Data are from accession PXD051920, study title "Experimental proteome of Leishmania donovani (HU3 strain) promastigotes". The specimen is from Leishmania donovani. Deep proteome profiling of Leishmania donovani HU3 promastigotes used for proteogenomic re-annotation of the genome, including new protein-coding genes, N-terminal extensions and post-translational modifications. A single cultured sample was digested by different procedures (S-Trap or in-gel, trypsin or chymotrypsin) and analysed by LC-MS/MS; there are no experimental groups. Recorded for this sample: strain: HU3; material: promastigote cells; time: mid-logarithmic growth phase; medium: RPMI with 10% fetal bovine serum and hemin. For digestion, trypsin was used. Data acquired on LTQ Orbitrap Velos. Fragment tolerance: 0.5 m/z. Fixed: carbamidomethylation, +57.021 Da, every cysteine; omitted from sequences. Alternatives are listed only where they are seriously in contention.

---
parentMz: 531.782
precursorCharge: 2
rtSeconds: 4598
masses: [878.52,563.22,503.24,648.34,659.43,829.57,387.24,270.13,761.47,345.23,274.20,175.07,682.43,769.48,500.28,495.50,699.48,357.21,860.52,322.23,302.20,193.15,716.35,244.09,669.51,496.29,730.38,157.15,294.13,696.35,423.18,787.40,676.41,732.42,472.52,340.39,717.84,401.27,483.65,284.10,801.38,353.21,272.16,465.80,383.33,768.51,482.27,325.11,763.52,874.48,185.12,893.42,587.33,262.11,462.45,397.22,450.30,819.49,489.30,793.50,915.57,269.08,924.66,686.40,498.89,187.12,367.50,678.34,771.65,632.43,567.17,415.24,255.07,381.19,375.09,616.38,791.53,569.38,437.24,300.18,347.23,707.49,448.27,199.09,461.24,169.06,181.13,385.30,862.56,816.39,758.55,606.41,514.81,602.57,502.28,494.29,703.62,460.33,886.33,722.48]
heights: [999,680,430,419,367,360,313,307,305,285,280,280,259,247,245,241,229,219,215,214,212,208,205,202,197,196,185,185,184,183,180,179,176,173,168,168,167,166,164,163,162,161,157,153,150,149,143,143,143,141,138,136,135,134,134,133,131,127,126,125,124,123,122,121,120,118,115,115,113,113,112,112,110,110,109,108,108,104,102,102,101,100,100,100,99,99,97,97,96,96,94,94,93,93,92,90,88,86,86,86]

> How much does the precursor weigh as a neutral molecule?
Neutral mass: 1061.549 Da; formula: (m/z − 1.00728) × 2.

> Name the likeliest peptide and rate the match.
- AIDSISMTPK | 0.99

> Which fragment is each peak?
878.52 -> y8, 563.22 -> y5, 387.24 -> b4, 345.23 -> y3, 500.28 -> b5, 244.09 -> y2, 157.15 -> a2, 676.41 -> y6, 801.38 -> b8-H2O, 272.16 -> a3, 482.27 -> b5-H2O, 763.52 -> y7, 185.12 -> b2, 587.33 -> b6, 819.49 -> b8, 300.18 -> b3

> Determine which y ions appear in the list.
y2, y3, y5, y6, y7 and y8.

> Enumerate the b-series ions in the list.
b2, b3, b4, b5, b6 and b8.

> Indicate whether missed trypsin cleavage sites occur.
No.